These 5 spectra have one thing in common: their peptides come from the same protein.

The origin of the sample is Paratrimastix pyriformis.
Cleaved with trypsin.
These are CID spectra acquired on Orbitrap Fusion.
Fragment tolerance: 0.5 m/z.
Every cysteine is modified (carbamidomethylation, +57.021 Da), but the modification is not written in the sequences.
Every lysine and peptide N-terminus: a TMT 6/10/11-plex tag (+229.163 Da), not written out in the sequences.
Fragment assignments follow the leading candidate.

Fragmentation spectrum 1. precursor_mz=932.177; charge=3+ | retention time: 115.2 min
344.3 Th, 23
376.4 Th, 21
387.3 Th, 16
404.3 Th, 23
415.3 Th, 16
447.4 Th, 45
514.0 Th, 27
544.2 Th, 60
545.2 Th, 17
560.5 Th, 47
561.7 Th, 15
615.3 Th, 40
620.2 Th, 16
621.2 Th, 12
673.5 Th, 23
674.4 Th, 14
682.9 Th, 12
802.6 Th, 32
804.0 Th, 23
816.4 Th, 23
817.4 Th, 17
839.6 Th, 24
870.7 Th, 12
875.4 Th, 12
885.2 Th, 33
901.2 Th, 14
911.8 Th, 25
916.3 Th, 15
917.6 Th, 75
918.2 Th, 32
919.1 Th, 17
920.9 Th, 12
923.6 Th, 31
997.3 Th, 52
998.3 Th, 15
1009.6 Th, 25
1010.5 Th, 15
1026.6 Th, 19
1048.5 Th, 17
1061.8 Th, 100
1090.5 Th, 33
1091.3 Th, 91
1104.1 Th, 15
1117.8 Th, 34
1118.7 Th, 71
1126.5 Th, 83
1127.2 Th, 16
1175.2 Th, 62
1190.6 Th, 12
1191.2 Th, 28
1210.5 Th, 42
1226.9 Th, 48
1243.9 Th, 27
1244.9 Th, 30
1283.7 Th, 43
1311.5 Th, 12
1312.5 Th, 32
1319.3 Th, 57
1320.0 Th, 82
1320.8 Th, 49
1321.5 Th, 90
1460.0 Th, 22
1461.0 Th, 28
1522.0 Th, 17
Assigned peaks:
b1: 344.3
y1: 376.4
a2: 387.3
b2: 415.3
y2: 447.4
b8^2: 514.0
b3: 544.2
b3+i: 545.2
y3: 560.5
b4: 615.3
y4: 673.5
y5: 802.6
b14^2: 804.0
b15^2: 839.6
y14^2: 885.2
b16-18^2: 923.6
b17^2: 997.3
b8-17: 1009.6
b8-17+i: 1010.5
b8: 1026.6
b18^2: 1061.8
y18^2: 1090.5
y19^2: 1126.5
y20^2: 1190.6
b21^2: 1210.5
Candidate peptides:
  NAEAPSARPPSTPTAWEEILAK: 99%

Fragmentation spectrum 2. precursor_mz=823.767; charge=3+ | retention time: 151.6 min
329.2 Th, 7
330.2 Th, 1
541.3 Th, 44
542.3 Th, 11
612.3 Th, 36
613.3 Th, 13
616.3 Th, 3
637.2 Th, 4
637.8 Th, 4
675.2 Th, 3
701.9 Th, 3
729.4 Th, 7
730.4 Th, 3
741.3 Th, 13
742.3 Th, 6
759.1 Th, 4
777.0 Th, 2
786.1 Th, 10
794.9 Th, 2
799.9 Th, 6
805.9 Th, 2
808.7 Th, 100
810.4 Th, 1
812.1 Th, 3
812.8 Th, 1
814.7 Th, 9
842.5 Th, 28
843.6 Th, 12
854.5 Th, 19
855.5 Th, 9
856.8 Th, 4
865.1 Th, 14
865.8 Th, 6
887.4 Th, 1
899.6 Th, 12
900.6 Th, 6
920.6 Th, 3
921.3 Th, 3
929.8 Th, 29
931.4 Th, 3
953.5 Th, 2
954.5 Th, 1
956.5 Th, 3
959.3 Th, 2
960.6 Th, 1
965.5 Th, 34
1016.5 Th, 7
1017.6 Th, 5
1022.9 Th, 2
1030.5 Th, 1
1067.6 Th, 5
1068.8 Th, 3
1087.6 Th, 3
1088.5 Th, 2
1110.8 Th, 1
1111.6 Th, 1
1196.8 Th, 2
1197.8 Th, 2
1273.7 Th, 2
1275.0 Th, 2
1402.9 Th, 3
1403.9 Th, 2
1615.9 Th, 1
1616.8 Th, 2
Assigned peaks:
y3: 329.2
y5: 541.3
y5+i: 542.3
y6: 612.3
y6+i: 613.3
b4: 616.3
b11^2: 701.9
b5: 729.4
b5+i: 730.4
y7: 741.3
y7+i: 742.3
b12^2: 759.1
y14^2: 786.1
b13^2: 808.7
y15^2: 814.7
b6: 842.5
b6+i: 843.6
y8: 854.5
y8+i: 855.5
b14^2: 865.1
b7: 899.6
b7+i: 900.6
b15-18^2: 920.6
b15^2: 929.8
y9: 953.5
y9+i: 954.5
b16^2: 965.5
y10: 1067.6
y10+i: 1068.8
b10: 1273.7
b11: 1402.9
b11+i: 1403.9
b13: 1615.9
Candidate peptides:
  SLADLLGPNYENVLEAPDGPR: 99%

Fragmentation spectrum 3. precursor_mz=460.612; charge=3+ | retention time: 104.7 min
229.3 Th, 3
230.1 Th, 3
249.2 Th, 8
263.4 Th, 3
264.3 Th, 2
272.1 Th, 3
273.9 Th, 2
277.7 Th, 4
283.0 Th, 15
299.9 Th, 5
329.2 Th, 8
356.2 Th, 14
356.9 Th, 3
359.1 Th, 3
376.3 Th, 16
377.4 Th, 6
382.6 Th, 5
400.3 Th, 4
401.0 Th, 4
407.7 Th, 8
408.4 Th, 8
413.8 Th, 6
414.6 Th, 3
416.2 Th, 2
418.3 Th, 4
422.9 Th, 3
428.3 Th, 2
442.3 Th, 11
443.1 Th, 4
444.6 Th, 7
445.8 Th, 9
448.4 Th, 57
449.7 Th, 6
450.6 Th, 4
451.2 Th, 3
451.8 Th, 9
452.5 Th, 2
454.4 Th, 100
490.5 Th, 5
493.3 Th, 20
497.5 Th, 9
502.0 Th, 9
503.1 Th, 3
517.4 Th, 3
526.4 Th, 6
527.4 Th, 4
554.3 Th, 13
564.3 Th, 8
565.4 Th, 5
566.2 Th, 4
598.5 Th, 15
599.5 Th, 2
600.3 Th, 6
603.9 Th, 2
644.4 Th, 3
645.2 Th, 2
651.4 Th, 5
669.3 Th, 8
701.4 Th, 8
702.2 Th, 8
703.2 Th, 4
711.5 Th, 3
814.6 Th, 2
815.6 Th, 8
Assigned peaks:
y2: 272.1
y6^2: 277.7
y3: 329.2
b5^2: 356.2
b7^2: 442.3
prec-18^3: 454.4
y6: 554.3
b4: 598.5
b4+i: 599.5
y7: 669.3
b5: 711.5
Candidate peptides:
  IALALDGPAGPR: 99%

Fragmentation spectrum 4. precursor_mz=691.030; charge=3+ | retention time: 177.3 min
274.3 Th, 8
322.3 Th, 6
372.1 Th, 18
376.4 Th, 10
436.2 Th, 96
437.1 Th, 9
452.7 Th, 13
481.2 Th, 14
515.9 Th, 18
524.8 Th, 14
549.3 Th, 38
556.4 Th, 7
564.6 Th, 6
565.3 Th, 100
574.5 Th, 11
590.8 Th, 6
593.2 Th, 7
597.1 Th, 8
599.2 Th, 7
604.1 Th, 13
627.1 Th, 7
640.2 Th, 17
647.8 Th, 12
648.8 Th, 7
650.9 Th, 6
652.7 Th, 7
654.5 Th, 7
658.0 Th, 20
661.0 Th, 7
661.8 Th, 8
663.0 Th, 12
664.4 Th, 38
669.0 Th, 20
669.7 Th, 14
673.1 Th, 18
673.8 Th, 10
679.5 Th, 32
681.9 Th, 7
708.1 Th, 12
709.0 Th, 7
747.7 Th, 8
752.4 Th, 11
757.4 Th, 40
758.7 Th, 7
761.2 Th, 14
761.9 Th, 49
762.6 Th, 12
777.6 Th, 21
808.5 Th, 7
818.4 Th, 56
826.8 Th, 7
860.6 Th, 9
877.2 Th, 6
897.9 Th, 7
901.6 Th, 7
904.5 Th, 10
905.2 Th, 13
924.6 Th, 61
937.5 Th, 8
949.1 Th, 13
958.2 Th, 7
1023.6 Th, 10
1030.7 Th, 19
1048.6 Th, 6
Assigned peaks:
y2: 322.3
y3: 436.2
y3+i: 437.1
b8-18^2: 515.9
b8^2: 524.8
y4: 549.3
b9-18^2: 565.3
b9^2: 574.5
b10^2: 647.8
y11^2: 658.0
b5: 757.4
b12^2: 761.9
y6: 777.6
b13^2: 818.4
b6: 904.5
y7: 924.6
b15^2: 949.1
y8: 1023.6
b8: 1048.6
Candidate peptides:
  EDLAVFGSVFDILNM[+15.9949]R: 99%

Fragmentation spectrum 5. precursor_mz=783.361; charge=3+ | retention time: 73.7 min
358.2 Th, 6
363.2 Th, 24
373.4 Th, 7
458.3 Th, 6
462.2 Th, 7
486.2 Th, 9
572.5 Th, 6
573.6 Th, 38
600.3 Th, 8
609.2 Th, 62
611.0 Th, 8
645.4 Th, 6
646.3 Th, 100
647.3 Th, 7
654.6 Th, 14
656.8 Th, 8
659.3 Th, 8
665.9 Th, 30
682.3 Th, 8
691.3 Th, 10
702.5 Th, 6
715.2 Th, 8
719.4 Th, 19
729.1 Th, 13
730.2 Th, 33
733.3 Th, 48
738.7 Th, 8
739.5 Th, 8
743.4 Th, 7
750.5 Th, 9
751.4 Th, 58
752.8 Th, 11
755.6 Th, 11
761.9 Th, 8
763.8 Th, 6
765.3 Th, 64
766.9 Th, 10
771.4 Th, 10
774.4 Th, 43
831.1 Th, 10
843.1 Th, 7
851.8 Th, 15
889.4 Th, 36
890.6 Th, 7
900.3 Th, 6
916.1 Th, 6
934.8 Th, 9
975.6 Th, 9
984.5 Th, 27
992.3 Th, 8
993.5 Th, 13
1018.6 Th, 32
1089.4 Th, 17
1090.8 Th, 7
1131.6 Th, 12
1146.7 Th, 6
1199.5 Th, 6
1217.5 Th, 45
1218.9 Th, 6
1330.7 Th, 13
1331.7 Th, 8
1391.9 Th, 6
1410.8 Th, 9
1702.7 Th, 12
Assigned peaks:
b2: 358.2
y3: 363.2
y4: 462.2
b10^2: 573.6
b11-18^2: 600.3
b11^2: 609.2
y6: 646.3
y6+i: 647.3
b12-18^2: 656.8
b5: 659.3
b12^2: 665.9
b13^2: 730.2
y14-18^2: 743.4
y14^2: 752.8
y7: 774.4
b15^2: 851.8
y8: 889.4
b17-18^2: 934.8
b18-18^2: 984.5
b18^2: 993.5
y9: 1018.6
b9: 1089.4
y10: 1131.6
b11-18: 1199.5
b11: 1217.5
b12: 1330.7
b12+i: 1331.7
b15: 1702.7
Candidate peptides:
  GADGEEGDEGALEDQPSVTSR: 99%

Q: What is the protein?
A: Regulator of MON1-CCZ1 complex N-terminal domain-containing protein (PAPYR_3464, A0ABQ8UPP9).